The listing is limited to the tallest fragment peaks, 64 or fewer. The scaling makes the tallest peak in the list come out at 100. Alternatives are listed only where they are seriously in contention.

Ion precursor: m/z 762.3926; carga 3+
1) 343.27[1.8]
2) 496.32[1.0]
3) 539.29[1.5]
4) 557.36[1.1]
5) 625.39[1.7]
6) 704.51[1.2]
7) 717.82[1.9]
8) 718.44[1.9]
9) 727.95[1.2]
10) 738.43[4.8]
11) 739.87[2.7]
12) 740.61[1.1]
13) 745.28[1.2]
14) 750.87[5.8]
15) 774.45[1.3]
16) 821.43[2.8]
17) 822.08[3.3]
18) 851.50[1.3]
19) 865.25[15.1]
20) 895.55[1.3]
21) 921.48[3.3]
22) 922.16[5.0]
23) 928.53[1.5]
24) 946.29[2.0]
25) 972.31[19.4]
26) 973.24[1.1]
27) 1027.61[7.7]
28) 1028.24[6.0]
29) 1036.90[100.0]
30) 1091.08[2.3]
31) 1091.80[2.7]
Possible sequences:
1. NVETLSYAEVEKAILEYGEK	0.99
Modified residues: none
Chemical formula: C102H161N23O36
Theoretical neutral mass: 2284.1475 Da
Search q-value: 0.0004
Order taken from the database: N1-V2, A8-I14, L15-K20
Assigned peaks: {"y18²⁺": 1036.90, "y17²⁺": 972.31, "y15²⁺": 865.25, "y18-H2O²⁺": 1027.61, "y6": 738.43, "y16²⁺": 921.48, "y14²⁺": 821.43, "y13²⁺": 739.87}

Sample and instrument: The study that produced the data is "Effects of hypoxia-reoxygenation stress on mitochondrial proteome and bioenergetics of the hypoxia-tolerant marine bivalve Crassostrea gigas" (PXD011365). The sample comes from Magallana gigas. Sample conditions: material: gill mitochondria. The peptides result from digestion with trypsin. The experiment used CID for fragmentation. MS2 resolution: low (0.5 m/z tolerance).